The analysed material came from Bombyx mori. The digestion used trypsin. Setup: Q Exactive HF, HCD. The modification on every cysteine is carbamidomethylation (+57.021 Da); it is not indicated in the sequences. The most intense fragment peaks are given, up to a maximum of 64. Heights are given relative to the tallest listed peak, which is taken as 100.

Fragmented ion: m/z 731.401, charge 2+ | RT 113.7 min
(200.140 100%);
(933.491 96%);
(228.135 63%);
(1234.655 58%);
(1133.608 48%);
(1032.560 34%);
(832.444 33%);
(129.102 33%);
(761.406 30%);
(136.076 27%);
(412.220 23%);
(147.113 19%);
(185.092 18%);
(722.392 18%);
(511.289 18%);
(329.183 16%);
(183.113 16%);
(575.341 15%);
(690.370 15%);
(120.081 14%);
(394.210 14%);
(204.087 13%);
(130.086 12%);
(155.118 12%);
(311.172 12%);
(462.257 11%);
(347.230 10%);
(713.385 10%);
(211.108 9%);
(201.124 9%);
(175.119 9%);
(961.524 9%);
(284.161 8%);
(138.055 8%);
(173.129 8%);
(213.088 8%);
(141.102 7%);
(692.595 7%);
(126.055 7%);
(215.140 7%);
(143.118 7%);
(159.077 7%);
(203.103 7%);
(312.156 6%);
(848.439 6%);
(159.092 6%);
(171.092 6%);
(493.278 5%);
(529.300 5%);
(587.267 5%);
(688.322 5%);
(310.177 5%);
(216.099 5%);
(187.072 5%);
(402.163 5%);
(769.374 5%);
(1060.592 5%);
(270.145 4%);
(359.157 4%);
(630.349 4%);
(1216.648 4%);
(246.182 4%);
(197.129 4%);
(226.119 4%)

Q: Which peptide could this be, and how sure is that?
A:
* NLTTVTAADLDTVK [confident, 99%]

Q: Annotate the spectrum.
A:
129.102 → y1-H2O
130.086 → y1-NH3
147.113 → y1
159.077 → AD-CO internal
173.129 → TV-CO internal
183.113 → TV-H2O internal
185.092 → TT-H2O internal
187.072 → AD internal
197.129 → LT-H2O internal
200.140 → a2
201.124 → TV internal
203.103 → TT internal
211.108 → b2-NH3
215.140 → LT internal
228.135 → b2
246.182 → y2
311.172 → b3-H2O
312.156 → b3-NH3
329.183 → b3
347.230 → y3
359.157 → TAAD internal
412.220 → b4-H2O
462.257 → y4
511.289 → b5-H2O
529.300 → b5
575.341 → y5
630.349 → b6
690.370 → y6
722.392 → parent-H2O^2+
761.406 → y7
832.444 → y8
933.491 → y9
1032.560 → y10
1133.608 → y11
1216.648 → y12-H2O
1234.655 → y12